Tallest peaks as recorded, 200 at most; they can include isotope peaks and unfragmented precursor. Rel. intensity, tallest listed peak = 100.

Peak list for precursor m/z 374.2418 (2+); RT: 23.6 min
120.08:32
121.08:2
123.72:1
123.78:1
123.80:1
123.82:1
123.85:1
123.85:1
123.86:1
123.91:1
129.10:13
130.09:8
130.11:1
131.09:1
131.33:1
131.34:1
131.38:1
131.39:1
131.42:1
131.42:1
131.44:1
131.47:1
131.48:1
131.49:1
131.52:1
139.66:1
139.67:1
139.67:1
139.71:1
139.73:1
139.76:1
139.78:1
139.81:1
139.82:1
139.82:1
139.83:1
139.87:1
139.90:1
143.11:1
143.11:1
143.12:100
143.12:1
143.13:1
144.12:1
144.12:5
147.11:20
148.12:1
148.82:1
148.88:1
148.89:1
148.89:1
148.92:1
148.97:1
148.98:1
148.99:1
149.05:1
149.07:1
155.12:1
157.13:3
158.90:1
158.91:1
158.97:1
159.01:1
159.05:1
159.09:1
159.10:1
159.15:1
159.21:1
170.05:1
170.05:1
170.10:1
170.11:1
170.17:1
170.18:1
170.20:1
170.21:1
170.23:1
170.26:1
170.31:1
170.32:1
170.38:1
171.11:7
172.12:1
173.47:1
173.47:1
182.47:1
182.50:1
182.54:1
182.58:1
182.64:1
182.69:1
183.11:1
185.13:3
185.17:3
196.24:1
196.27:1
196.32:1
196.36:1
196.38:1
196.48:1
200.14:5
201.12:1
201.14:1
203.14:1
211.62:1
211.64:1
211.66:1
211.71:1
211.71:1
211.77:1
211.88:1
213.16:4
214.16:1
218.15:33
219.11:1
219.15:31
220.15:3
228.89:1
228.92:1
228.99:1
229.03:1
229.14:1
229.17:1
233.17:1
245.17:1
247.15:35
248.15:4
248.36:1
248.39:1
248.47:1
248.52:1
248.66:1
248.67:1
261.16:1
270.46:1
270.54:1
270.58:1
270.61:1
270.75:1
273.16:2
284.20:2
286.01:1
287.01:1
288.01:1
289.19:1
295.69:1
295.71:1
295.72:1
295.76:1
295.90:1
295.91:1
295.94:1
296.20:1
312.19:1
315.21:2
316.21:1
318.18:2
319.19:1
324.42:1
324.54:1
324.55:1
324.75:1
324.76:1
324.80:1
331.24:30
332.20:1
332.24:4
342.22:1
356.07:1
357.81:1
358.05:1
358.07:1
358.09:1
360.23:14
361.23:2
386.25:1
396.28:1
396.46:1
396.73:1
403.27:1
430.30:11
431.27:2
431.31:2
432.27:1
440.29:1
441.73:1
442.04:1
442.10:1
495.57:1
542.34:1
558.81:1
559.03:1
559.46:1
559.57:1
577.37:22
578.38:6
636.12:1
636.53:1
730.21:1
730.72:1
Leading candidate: GIFVLAK - firm
Modified residues: none
Molecular formula: C37H62N8O8
Source protein: Orotidine 5'-phosphate decarboxylase (pyrF, Q1Q1G1)
Protein positions: 173-179
Order not fixed by the main ion series: G1-I2
Peak annotations: 120.08 imm F | 121.08 imm F iso1 | 129.10 y1-18 | 130.09 y1-17 | 130.11 y1-18 iso1 | 131.09 y1-17 iso1 | 143.12 a2 | 147.11 y1 | 148.12 y1 iso1 | 157.13 internal-LA-28 | 171.11 b2 | 172.12 b2 iso1 | 185.13 internal-LA | 185.17 internal-VL-28 | 200.14 y2-18 | 201.12 y2-17 | 201.14 y2-18 iso1 | 213.16 internal-VL | 214.16 internal-VL iso1 | 218.15 y2 | 219.15 internal-FV-28 | 220.15 internal-FV-28 iso1 | 233.17 internal-IF-28 | 247.15 internal-FV | 248.15 internal-FV iso1 | 261.16 internal-IF | 284.20 internal-VLA | 289.19 y5(2+) | 318.18 b3 | 319.19 b3 iso1 | 331.24 y3 | 332.24 y3 iso1 | 360.23 internal-IFV | 361.23 internal-IFV iso1 | 430.30 y4 | 431.27 internal-FVLA | 431.31 y4 iso1 | 432.27 internal-FVLA iso1 | 577.37 y5 | 578.38 y5 iso1

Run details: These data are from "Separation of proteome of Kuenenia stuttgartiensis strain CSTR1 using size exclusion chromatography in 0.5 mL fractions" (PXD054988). Origin (species): Candidatus Kuenenia stuttgartensis. The sample: run type: fraction series; strain: CSTR1; material: cell extract; extract: size exclusion fraction F18 (0.5 mL); fraction: F18. The digest was prepared with trypsin. Fragmentation by HCD; spectra measured on Orbitrap Fusion.